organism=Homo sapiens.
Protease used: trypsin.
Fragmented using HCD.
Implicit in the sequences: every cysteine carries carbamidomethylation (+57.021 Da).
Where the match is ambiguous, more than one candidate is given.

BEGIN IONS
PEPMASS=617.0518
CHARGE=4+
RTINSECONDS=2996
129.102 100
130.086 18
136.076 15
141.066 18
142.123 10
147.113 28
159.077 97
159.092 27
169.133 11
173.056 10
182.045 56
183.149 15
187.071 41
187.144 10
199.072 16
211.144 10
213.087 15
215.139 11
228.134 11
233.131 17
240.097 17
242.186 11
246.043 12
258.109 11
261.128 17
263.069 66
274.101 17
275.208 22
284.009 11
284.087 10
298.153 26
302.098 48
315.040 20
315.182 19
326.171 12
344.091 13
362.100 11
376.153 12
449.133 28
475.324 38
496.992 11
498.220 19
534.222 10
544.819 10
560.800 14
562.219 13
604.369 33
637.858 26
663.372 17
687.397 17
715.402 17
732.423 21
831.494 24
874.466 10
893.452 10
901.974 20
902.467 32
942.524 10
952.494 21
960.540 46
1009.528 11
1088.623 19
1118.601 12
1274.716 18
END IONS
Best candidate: DADM[+15.9949]LTGDEQVWKEVQESLKK (99%)
Modifications: oxidation on M4 | Elemental formula: C105H169N27O39S | Theoretical neutral mass: 2464.1792 Da | Protein match: Histone-lysine N-methyltransferase SMYD3 (SMYD3, Q9H7B4) | Residues: 272-292 | Organism: Homo sapiens
Annotation:
* 147.113 = y1
* 275.208 = y2
* 475.324 = y4
* 604.369 = y5
* 732.423 = y6
* 831.494 = y7
* 960.540 = y8
* 1088.623 = y9
* 544.819 = y9^2
* 1274.716 = y10
* 637.858 = y10^2
* 687.397 = y11^2
* 901.974 = y15^2
* 952.494 = y16^2
* 187.071 = b2
* 302.098 = b3
* 449.133 = b4
* 562.219 = b5
* 129.102 = y1-H2O
* 130.086 = y1-NH3
* 715.402 = y6-NH3
* 942.524 = y8-H2O
* 893.452 = y15-NH3^2
* 284.087 = b3-H2O
* 498.220 = b5-CH4SO
* 159.077 = a2
* 274.101 = a3
* 534.222 = a5
* 173.056 = internal-GD
* 187.144 = internal-LT-CO
* 215.139 = internal-LT
* 228.134 = internal-QV
* 233.131 = internal-M[+15.9949]L-CO
* 240.097 = internal-EQ-H2O
* 242.186 = internal-LK
* 258.109 = internal-EQ
* 261.128 = internal-M[+15.9949]L
* 263.069 = internal-DM[+15.9949]
* 315.182 = internal-WK
* 376.153 = internal-DM[+15.9949]L
* 159.092 = imm(W)